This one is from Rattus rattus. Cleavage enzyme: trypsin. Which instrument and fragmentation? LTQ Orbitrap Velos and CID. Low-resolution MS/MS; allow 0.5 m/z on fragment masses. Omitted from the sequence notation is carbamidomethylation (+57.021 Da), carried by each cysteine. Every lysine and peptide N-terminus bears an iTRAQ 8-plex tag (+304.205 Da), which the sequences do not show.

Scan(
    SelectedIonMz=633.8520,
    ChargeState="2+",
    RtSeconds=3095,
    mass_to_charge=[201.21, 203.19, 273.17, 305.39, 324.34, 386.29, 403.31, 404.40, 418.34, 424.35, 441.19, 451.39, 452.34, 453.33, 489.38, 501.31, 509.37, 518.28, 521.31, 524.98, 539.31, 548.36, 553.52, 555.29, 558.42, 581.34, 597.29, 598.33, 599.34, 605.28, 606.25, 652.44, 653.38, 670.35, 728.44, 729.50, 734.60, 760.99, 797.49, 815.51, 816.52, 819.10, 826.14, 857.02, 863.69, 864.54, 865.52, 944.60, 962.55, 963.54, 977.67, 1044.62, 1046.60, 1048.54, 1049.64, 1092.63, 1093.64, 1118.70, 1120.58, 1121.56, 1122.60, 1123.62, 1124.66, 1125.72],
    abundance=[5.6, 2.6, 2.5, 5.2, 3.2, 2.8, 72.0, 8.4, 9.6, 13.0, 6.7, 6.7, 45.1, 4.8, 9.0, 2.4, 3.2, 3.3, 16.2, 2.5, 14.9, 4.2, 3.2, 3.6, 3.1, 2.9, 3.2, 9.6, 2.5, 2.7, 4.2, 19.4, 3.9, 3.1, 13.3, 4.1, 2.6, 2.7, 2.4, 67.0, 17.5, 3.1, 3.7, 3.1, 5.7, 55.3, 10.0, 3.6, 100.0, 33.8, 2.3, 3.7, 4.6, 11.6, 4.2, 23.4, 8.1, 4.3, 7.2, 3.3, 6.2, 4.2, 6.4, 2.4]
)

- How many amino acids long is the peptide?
  Its length is 8 residues.

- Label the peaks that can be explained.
  403.31  y3
518.28  y4
728.44  y6
815.51  y7
452.34  b1
539.31  b2
652.44  b3
864.54  b5
977.67  b6
1092.63  b7
273.17  y2-NH3
386.29  y3-NH3
501.31  y4-NH3
597.29  y5-H2O
598.33  y5-NH3
797.49  y7-H2O
521.31  b2-H2O
424.35  a1
404.40  y3 M+1
453.33  b1 M+1
599.34  y5-NH3 M+1
653.38  b3 M+1
729.50  y6 M+1
816.52  y7 M+1
865.52  b5 M+1
1093.64  b7 M+1

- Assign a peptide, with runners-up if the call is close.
  FSIPDLDR
Match confidence: 0.99